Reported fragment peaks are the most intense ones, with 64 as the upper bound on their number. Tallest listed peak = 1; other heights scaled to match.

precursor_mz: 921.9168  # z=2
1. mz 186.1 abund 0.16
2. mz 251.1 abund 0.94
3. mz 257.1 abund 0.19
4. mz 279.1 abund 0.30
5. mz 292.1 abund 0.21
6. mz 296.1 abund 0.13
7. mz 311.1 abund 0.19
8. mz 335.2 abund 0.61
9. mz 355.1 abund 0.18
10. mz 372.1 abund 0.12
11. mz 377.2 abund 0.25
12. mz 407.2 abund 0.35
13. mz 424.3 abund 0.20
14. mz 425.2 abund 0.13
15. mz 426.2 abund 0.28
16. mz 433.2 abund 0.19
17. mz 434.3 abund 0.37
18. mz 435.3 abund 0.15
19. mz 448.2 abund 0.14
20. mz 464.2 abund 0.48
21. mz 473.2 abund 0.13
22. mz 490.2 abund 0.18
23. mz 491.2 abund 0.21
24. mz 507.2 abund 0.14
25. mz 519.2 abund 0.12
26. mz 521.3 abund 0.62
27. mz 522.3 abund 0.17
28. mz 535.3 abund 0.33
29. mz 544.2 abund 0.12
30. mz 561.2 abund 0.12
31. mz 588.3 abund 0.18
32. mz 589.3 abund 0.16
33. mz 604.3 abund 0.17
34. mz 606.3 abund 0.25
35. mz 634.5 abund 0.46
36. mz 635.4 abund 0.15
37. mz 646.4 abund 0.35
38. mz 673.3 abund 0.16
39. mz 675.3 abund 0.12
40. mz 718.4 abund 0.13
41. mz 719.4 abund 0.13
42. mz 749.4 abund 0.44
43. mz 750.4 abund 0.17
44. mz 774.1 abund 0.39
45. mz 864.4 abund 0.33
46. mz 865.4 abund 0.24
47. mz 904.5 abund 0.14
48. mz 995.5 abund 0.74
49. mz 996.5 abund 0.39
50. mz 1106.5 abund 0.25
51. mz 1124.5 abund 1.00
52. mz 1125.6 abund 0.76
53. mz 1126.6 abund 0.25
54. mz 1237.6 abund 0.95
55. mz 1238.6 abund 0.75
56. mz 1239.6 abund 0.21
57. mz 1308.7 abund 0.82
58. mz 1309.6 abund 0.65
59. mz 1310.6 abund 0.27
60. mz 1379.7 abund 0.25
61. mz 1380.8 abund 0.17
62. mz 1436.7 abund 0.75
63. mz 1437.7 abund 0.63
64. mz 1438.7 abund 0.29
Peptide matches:
1. DYQGAALEMDDLSVGMK, high, 99%
Modified residues: none
Formula: C77H123N19O29S2
Calculated monoisotopic mass: 1841.8176 Da
Explained intensity: 70%
Cleavages seen: 13 of 16
Ion assignments: {"a2+": 251.1, "b2+": 279.1, "y3+": 335.2, "b3+": 407.2, "y4+": 434.3, "y4+ isotope": 435.3, "b4+": 464.2, "a5+": 507.2, "y5+": 521.3, "y5+ isotope": 522.3, "b5+": 535.3, "b6-H2O+": 588.3, "b6+": 606.3, "y6+": 634.5, "y6+ isotope": 635.4, "y7+": 749.4, "y7+ isotope": 750.4, "y8+": 864.4, "y9+": 995.5, "y9+ isotope": 996.5, "y10-H2O+": 1106.5, "y10+": 1124.5, "y10+ isotope": 1125.6, "y11+": 1237.6, "y11+ isotope": 1238.6, "y12+": 1308.7, "y12+ isotope": 1309.6, "y13+": 1379.7, "y13+ isotope": 1380.8, "y14+": 1436.7, "y14+ isotope": 1437.7}

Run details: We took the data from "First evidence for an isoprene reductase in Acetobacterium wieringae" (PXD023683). Recorded for this sample: organism: enrichment culture (Acetobacterium wieringae and Comamonas sp.); material: cells; medium: H2/bicarbonate minimal medium; treatment: no isoprene; time: 10 days. Digestion protease: trypsin. Peptides were fragmented with HCD and the spectra were recorded on Orbitrap Fusion Lumos. The fragment scans are low resolution (about ±0.5 m/z).